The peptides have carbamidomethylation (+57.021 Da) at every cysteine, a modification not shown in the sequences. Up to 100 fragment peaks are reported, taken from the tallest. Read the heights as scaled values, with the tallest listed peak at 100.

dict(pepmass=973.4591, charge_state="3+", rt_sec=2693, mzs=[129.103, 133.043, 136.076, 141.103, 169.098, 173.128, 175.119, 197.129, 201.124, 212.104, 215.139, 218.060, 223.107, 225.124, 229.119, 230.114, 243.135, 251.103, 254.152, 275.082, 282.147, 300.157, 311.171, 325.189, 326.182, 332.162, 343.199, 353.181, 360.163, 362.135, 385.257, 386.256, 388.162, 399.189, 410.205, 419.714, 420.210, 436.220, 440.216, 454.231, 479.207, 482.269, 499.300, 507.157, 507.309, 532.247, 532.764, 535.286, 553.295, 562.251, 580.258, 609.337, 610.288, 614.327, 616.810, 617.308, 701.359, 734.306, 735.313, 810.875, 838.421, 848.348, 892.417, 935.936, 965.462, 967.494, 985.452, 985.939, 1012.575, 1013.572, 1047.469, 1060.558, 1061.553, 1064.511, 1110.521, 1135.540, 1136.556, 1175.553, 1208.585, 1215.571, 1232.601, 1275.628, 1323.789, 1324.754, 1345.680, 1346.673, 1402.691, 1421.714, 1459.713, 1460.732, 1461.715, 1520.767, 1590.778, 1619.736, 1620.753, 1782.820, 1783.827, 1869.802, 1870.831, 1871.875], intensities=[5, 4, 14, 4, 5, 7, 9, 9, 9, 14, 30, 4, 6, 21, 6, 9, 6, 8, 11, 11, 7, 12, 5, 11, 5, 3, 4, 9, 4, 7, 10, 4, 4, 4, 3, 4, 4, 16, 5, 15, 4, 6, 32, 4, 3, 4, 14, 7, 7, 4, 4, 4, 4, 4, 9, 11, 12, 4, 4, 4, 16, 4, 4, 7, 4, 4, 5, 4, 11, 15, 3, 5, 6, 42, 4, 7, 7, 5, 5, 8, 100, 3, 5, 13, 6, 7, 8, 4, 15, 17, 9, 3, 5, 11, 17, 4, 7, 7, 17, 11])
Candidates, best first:
1. ELGATVESYVSYCGGLPAPEHSDNPLR (99%)
Calculated monoisotopic mass: 2917.3552 Da; Bond coverage: 16 of 26; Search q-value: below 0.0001; Source protein: Alpha-aminoadipic semialdehyde synthase, mitochondrial (Aass, Q99K67); Order not fixed by the main ion series: E1-L2, A4-S11, P19-E20, P25-L26
Interpreted peaks: imm C(cam) (133.043), imm Y (136.076), PA-CO internal (141.103), PA internal (169.098), TV-CO internal (173.128), y1 (175.119), TV internal (201.124), NP internal (212.104), a2 (215.139), CG internal (218.060), SY-CO internal (223.107), b2-H2O (225.124), VE internal (229.119), GAT internal (230.114), b2 (243.135), SY internal (251.103), CGG internal (275.082), b3-H2O (282.147), b3 (300.157), NPL internal (325.189), LGAT internal (343.199), b4-H2O (353.181), y3 (385.257), y7^2 (419.714), DNPL internal (440.216), b5-H2O (454.231), y4-NH3 (482.269), y4 (499.300), y9^2 (532.764), b6-H2O (553.295), y5 (614.327), y11^2 (616.810), y11^2+i (617.308), y6 (701.359), y7 (838.421), y9-NH3 (1047.469), y9 (1064.511), y10 (1135.540), b11 (1136.556), y11-NH3 (1215.571), y11 (1232.601), y12 (1345.680), y12+i (1346.673), y13 (1402.691), y14 (1459.713), y15 (1619.736), y15+i (1620.753), y16 (1782.820), b17 (1783.827)

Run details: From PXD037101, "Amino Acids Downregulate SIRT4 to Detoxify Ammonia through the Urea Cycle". The material is from Mus musculus. Experimental condition: material: liver; extract: carbamyl-lysine peptide immunoenrichment. The proteins were cleaved with trypsin. Peptides were fragmented with HCD and the spectra were recorded on Orbitrap Fusion Lumos.